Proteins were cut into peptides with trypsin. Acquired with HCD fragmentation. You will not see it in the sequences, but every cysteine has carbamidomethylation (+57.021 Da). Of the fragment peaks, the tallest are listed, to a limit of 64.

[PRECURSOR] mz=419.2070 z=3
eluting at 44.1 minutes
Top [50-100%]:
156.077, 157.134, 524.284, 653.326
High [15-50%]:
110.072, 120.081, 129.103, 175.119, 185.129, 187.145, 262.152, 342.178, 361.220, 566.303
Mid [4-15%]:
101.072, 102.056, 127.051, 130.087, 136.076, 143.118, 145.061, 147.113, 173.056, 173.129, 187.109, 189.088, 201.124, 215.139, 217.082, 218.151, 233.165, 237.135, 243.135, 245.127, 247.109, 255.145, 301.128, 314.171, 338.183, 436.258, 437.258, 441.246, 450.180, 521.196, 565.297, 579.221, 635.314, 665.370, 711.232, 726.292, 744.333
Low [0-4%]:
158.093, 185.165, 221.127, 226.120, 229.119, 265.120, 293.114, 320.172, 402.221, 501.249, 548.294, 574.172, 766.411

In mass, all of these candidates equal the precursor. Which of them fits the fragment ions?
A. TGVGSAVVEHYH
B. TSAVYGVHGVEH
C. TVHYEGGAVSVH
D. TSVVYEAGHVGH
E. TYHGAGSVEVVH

C

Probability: 99%
Matched peaks: 102.056 [imm(E)]; 110.072 [imm(H)]; 136.076 [imm(Y)]; 156.077 [y1]; 173.129 [a2]; 201.124 [b2]; 221.127 [y4^2+]; 237.135 [y2-H2O]; 255.145 [y2]; 320.172 [b3-H2O]; 338.183 [b3]; 342.178 [y3]; 441.246 [y4]; 501.249 [b4]; 744.333 [b7]